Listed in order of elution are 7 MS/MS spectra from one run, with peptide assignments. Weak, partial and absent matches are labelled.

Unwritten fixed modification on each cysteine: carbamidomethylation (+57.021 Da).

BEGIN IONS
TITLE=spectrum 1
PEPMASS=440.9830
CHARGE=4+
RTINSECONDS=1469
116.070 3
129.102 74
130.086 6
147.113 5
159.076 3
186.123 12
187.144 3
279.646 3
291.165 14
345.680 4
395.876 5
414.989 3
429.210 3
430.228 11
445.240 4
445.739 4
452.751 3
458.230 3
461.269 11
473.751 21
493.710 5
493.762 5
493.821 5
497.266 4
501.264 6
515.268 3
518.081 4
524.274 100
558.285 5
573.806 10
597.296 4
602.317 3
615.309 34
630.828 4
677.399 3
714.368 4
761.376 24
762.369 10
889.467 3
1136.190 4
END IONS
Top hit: KTAEAGGVTGKGQDGIGSK
Reliability: 99%
Calculated mass: 1759.9064 Da
Matched peaks:
129.10,y(1)-H2O
130.09,y(1)-NH3
147.11,y(1)
159.08,internal TG
186.12,internal GK
279.65,b(6)++
291.17,y(3)
395.88,b(13)+++
429.21,internal KGQD
430.23,b(4)
445.24,y(9)++
445.74,y(9)++ 13C
461.27,y(5)
473.75,y(10)++
501.26,b(5)
515.27,y(11)-H2O++
524.27,y(11)++
558.29,b(6)
573.81,y(12)++
597.30,b(7)-H2O
602.32,y(13)++
615.31,b(7)
630.83,y(14)++
714.37,b(8)
761.38,y(8)
889.47,y(9)

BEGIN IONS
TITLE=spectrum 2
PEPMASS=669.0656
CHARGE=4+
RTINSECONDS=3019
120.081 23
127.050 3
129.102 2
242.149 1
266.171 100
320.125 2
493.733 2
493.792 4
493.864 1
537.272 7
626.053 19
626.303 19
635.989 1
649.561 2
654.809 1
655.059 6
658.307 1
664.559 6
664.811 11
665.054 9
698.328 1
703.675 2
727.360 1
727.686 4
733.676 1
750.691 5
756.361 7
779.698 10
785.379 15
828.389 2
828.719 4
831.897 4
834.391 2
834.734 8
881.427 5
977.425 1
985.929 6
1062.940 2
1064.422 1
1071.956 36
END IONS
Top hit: GDFSSANNRDNTYNRVSEDLRSR
Reliability: 90%
Calculated mass: 2672.2287 Da
Matched peaks:
120.08,F immonium
266.17,y(4)++
320.13,b(3)
537.27,y(13)+++
626.05,y(21)++++
626.30,y(21)++++ 13C
654.81,y(22)++++
664.56,p-H2O++++
664.81,p-NH3++++
703.68,y(17)+++
727.36,y(18)+++
756.36,y(19)+++
785.38,y(20)+++
834.39,y(21)+++
1062.94,b(19)-H2O++
1064.42,b(10)
1071.96,b(19)++

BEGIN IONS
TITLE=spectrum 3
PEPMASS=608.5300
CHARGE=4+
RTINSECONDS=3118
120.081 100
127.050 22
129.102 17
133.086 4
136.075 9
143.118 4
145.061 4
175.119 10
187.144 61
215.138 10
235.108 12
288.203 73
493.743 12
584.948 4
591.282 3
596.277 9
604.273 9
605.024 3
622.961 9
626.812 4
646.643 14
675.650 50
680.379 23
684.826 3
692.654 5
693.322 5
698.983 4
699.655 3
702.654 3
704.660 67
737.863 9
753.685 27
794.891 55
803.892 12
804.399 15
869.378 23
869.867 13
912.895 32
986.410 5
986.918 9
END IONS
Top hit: GDFSSANNRDNTYNRVSEDLR with an M+1 precursor
Reliability: 25%
Not ruled out: GDFSSANN(deam)RDNTYNRVSEDLR, probability 10%; GDFSSANNRDN(deam)TYNRVSEDLR, probability 10%; GDFSSAN(deam)NRDNTYNRVSEDLR, probability 10%
Matched peaks under the best match:
120.08,F immonium
136.08,Y immonium
145.06,a(2)
175.12,y(1)
288.20,y(2)
626.81,y(10)++

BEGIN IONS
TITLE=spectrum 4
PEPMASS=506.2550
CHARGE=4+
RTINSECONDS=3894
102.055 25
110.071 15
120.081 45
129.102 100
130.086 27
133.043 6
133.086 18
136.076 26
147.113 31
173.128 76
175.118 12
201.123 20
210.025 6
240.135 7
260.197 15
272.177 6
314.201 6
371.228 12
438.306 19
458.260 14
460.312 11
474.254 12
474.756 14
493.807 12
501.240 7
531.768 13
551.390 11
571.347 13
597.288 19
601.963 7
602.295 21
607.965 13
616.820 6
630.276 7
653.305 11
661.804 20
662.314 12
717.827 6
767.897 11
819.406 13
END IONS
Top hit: SLKELQ(deam)EMDKDDESLIK
Reliability: 75%
Not ruled out: SLKELQEMDKDDESLIK with an M+1 precursor, probability 25%
A deamidated peptide is hard to tell from a heavier isotope of the unmodified one.
Matched peaks under the best match:
102.06,E immonium
129.10,y(1)-H2O
130.09,y(1)-NH3
147.11,y(1)
173.13,a(2)
201.12,b(2)
260.20,y(2)
371.23,internal LKE
458.26,b(4)
460.31,y(4)
474.25,y(8)++
474.76,y(8)++ 13C
531.77,y(9)++
571.35,b(5)
597.29,y(10)++
602.30,b(10)++
607.97,y(15)+++
653.31,y(11)-NH3++
661.80,y(11)++
819.41,y(7)

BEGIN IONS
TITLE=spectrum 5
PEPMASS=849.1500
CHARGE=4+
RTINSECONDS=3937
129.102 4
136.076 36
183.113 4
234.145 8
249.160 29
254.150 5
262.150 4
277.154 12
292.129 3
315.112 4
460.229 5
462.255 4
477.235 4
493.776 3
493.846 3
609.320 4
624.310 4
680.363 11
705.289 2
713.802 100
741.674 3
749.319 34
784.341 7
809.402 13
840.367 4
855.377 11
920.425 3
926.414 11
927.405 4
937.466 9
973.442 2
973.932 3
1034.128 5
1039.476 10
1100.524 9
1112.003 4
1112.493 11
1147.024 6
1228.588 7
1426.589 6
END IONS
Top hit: YLAEVACGDDRKQTIDNSQGAYQEAFDISK with an M+1 precursor
Reliability: 85%
Calculated mass: 3391.5627 Da
Matched peaks:
129.10,y(1)-H2O
136.08,Y immonium
234.15,y(2)
249.16,a(2)
277.15,b(2)
292.13,internal YQ
460.23,y(8)-H2O++
462.26,y(4)
477.24,b(4)
609.32,y(5)
680.36,y(6)
809.40,y(7)
920.43,y(8)-NH3
937.47,y(8)
1039.48,y(28)+++
1100.52,y(9)
1147.02,b(21)++
1228.59,y(11)

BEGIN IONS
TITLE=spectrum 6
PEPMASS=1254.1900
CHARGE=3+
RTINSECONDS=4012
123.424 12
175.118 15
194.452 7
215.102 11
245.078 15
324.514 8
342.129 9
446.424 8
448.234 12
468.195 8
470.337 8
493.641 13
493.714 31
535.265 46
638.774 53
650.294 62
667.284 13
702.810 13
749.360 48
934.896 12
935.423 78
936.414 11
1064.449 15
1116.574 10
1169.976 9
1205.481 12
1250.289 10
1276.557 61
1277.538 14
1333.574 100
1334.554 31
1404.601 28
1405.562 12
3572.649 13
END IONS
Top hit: VDVDEYDENKFVDEEDGGDGQAGPDEGEVDSCLR with an M+1 precursor
Reliability: 85%
Calculated mass: 3758.5286 Da
Matched peaks:
175.12,y(1)
215.10,b(2)
245.08,internal DE
342.13,internal PDE
448.23,y(3)
535.27,y(4)
638.77,y(11)++
650.29,y(5)
667.28,y(12)++
702.81,y(13)++
749.36,y(6)
935.42,y(8)
1064.45,y(9)
1169.98,b(21)-NH3++
1205.48,b(22)-NH3++
1276.56,y(11)
1333.57,y(12)
1404.60,y(13)

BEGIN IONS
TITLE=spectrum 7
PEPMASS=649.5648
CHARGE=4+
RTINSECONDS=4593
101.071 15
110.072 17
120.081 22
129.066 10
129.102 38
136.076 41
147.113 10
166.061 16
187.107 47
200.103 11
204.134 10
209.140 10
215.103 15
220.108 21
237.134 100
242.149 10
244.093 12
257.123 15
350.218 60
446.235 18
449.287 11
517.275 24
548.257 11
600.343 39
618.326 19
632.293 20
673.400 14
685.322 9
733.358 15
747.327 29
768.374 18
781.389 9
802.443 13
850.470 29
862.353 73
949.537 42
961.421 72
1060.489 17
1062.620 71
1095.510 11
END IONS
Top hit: DVKQFYDQALQQAVVDDDANNAK
Reliability: 99%
Calculated mass: 2594.2249 Da
Matched peaks:
101.07,Q immonium
120.08,F immonium
129.10,y(1)-H2O
136.08,Y immonium
147.11,y(1)
187.11,a(2)
200.10,internal QA
215.10,b(2)
242.15,internal LQ
244.09,internal DQ
257.12,internal QQ
446.24,y(4)
517.28,y(5)
548.26,b(9)++
618.33,b(5)
632.29,y(6)
685.32,y(13)-H2O++
747.33,y(7)
768.37,b(13)++
781.39,b(6)
862.35,y(8)
961.42,y(9)
1060.49,y(10)
1095.51,b(9)

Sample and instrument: Taxonomy: Homo sapiens. Proteolysis was carried out with trypsin. Fragmentation was carried out by HCD.